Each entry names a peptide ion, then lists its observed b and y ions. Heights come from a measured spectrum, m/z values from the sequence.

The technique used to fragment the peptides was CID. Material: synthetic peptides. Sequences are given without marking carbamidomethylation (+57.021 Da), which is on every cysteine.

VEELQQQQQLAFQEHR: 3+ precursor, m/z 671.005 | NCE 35
229.118 13 b2+
312.178 2 y2+
358.161 5 b3+
394.196 1 y6++
441.220 1 y3+
450.738 1 y7++
471.245 4 b4+
514.767 3 y8++
569.279 2 y4+
578.797 6 y9++
599.304 5 b5+
642.826 10 y10++
706.855 22 y11++
716.347 3 y5+
727.362 2 b6+
770.884 27 y12++
787.385 4 y6+
827.426 37 y13++
855.421 1 b7+
891.948 100 y14++
900.469 1 y7+
918.947 1 b15++
956.469 12 y15++
983.479 1 b8+
1028.527 1 y8+
1111.538 1 b9+
1224.622 1 b10+
1284.644 1 y10+

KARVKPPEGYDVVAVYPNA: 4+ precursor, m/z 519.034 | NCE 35
195.139 1 b5+++
200.139 1 b2+
204.098 1 y2+
228.158 1 b4++
292.206 1 b5++
301.151 13 y3+
321.863 1 b9+++
356.240 2 b3+
376.217 2 b10+++
389.258 1 b7++
447.582 16 b12+++
453.780 10 b8++
455.309 5 b4+
464.214 11 y4+
480.605 52 b13+++
482.290 3 b9++
504.284 58 b14+++
563.282 12 y5+
583.404 3 b5+
591.661 19 b16+++
621.336 13 b11++
624.012 7 b17+++
625.332 4 y17+++
634.320 31 y6+
649.011 25 y18+++
662.027 16 b18+++
670.870 100 b12++
680.457 3 b6+
720.404 39 b13++
733.388 23 y7+
755.922 17 b14++
777.509 1 b7+
805.457 29 b15++
832.456 1 y8+
859.443 1 y16++
886.988 12 b16++
906.552 1 b8+
935.515 1 b17++
937.494 1 y17++
947.483 1 y9+
1241.664 1 b11+

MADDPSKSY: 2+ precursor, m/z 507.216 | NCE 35
182.081 22 y1+
203.085 32 b2+
269.113 37 y2+
291.150 2 y5++
318.112 18 b3+
373.163 1 b7++
397.208 5 y3+
406.177 2 y7++
416.679 7 b8++
433.139 74 b4+
441.696 2 y8++
484.240 22 y4+
530.192 3 b5+
581.293 100 y5+
617.224 5 b6+
696.320 25 y6+
745.319 45 b7+
811.347 77 y7+
832.351 35 b8+
882.384 27 y8+

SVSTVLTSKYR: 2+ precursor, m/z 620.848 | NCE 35
175.119 1 y1+
187.108 4 b2+
274.140 2 b3+
327.682 1 y5++
338.182 11 y2+
375.187 3 b4+
384.224 5 y6++
433.758 8 y7++
452.261 2 b9++
466.277 9 y3+
474.256 4 b5+
484.282 15 y8++
527.798 75 y9++
553.309 28 y4+
577.332 6 y10++
587.340 2 b6+
654.357 67 y5+
688.388 1 b7+
767.441 100 y6+
775.420 1 b8+
866.509 26 y7+
903.515 1 b9+
967.557 11 y8+
1054.589 30 y9+
1066.578 3 b10+
1153.658 1 y10+

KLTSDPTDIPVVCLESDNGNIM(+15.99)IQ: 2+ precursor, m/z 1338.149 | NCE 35
407.196 2 y3+
430.266 1 b4+
520.280 1 y4+
545.293 13 b5+
634.323 1 y5+
642.346 1 b6+
691.344 2 y6+
743.393 3 b7+
770.408 1 b14++
805.387 5 y7+
834.929 1 b15++
858.420 17 b8+
878.445 1 b16++
920.414 3 y8+
971.504 100 b9+
1007.446 11 y9+
1021.491 1 b19++
1068.557 2 b10+
1136.489 7 y10+
1167.626 30 b11+
1208.572 15 b22++
1249.573 9 y11+
1266.694 57 b12+
1409.604 22 y12+
1426.725 8 b13+
1508.672 12 y13+
1539.809 10 b14+
1607.740 1 y14+
1668.851 15 b15+
1704.793 64 y15+
1755.883 4 b16+
1817.877 9 y16+
1870.910 6 b17+
1932.904 1 y17+
1984.953 3 b18+

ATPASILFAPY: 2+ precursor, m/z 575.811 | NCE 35
173.092 1 b2+
182.081 1 y1+
270.145 1 b3+
279.134 12 y2+
341.182 1 b4+
350.171 16 y3+
428.214 2 b5+
497.239 7 y4+
541.298 61 b6+
610.324 100 y5+
654.382 8 b7+
723.408 4 y6+
801.451 23 b8+
810.440 2 y7+
872.488 8 b9+
881.477 1 y8+
969.540 1 b10+
978.529 1 y9+
1079.577 1 y10+

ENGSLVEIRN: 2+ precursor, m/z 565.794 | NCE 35
244.093 2 b2+
289.162 25 y2+
301.114 1 b3+
372.224 1 y6++
388.146 2 b4+
402.246 30 y3+
415.740 1 y7++
444.251 1 y8++
499.767 17 b9++
501.230 6 b5+
501.272 6 y9++
531.289 100 y4+
600.299 6 b6+
630.357 53 y5+
729.341 5 b7+
743.441 17 y6+
830.473 4 y7+
842.425 5 b8+
887.495 11 y8+
998.527 12 b9+
1001.537 1 y9+

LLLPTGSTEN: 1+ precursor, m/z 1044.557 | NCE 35
340.259 1 b3+
363.151 1 y3+
437.312 1 b4+
450.183 1 y4+
507.205 2 y5+
538.360 2 b5+
595.381 3 b6+
608.252 1 y6+
682.413 4 b7+
705.305 100 y7+
783.461 4 b8+
818.389 40 y8+
912.504 18 b9+
931.473 1 y9+

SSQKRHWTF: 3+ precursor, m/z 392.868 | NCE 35
166.086 35 y1+
175.071 2 b2+
216.116 1 b4++
267.134 7 y2+
294.167 1 b5++
295.640 1 y4++
303.130 1 b3+
362.696 23 b6++
373.690 2 y5++
431.225 1 b4+
437.738 2 y6++
453.213 5 y3+
455.736 18 b7++
501.767 11 y7++
506.260 100 b8++
545.283 14 y8++
587.326 1 b5+
590.272 1 y4+
724.385 1 b6+
746.373 1 y5+